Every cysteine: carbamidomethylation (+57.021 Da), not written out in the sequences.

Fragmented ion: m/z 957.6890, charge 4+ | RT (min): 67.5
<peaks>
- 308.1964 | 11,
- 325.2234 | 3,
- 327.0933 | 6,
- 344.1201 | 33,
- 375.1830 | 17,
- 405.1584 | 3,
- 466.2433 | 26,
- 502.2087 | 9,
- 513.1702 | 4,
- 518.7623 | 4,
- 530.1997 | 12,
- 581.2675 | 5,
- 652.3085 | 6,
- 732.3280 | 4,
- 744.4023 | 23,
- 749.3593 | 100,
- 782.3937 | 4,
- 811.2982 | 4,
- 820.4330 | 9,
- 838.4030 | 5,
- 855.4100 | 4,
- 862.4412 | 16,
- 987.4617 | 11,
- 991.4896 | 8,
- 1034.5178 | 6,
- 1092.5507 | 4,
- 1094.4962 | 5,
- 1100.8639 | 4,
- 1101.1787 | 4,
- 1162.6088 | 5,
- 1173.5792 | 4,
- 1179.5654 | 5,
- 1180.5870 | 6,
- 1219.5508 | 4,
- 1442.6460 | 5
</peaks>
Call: DNNWPPLPSWCPVKPCFYQDFSTEIPADYQR
Est. probability: 90%
Also possible: none
Modified residues: only the fixed ones; Chemical formula: C175H243N43O51S2; Precursor error: +2.2 ppm; Matched intensity: 71%; Protein: Secretory carrier-associated membrane protein 2 (Scamp2, Q9ERN0); Residues: 117-147
Assignments:
* 749.3593 = y6+
* 344.1201 = b3+
* 466.2433 = y3+
* 375.1830 = y6++
* 862.4412 = y7+
* 530.1997 = b4+
* 308.1964 = int. PPL
* 502.2087 = a4+
* 991.4896 = y8+
* 327.0933 = b3-NH3+
* 652.3085 = y5+
* 1179.5654 = y10+
* 581.2675 = y4+
* 513.1702 = b4-NH3+
* 732.3280 = y6-NH3+
* 405.1584 = int. PCF
* 325.2234 = int. PVK

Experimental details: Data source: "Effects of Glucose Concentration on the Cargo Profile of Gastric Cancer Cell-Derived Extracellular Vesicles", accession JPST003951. Source species: Mus musculus. Recorded for this sample: strain: GAN-KP gastric cancer cells; material: extracellular vesicles from conditioned medium. The digest was prepared with trypsin. These spectra were measured on Q Exactive.